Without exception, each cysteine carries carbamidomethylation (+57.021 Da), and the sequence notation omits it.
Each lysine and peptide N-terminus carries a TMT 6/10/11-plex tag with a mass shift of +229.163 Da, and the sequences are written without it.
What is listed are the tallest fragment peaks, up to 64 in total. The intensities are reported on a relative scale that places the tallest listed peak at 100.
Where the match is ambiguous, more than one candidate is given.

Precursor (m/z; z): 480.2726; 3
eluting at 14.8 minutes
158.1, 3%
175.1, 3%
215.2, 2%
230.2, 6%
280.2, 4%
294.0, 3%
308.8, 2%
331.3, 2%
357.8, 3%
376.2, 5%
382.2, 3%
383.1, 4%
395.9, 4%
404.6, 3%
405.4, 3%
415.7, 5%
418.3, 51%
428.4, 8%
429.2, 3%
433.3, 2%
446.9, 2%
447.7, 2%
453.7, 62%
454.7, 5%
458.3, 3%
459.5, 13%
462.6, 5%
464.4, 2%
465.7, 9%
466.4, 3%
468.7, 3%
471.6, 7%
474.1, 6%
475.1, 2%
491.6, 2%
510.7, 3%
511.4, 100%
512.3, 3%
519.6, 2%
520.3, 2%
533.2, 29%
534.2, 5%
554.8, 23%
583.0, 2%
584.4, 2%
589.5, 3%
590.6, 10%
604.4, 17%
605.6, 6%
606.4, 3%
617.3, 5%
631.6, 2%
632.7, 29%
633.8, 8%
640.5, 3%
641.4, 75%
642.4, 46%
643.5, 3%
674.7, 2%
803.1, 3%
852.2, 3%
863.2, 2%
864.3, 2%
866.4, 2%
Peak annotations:
y1 +R: 175.1
y4 +SVG: 418.3
y5 +D: 533.2
b4++: 453.7
b5++ +D: 511.4
b6++ +S: 554.8
b7++ +V: 604.4
b8++ +G: 632.7
y5 isotope: 534.2
Suggested sequence: KGFDDSVGR [99%]
Mods: only the fixed ones
Elemental formula: C57[13C]8H105N15[15N]2O19
Monoisotopic mass: 1437.7982 Da
Error: -1.5 ppm
Bonds covered: 5 of 8
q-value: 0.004

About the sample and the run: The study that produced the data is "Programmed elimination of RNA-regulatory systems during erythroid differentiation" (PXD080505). Organisms in this study: Homo sapiens and Mus musculus. Experimental condition: material: sorted blood reticulocytes; method: TMT multiplexed, SPS-MS3 with FAIMS; fraction: BPRP fraction 07. The sample was digested using trypsin. Which fragmentation method? CID. Fragments were measured at unit resolution, so match them within 0.5 m/z.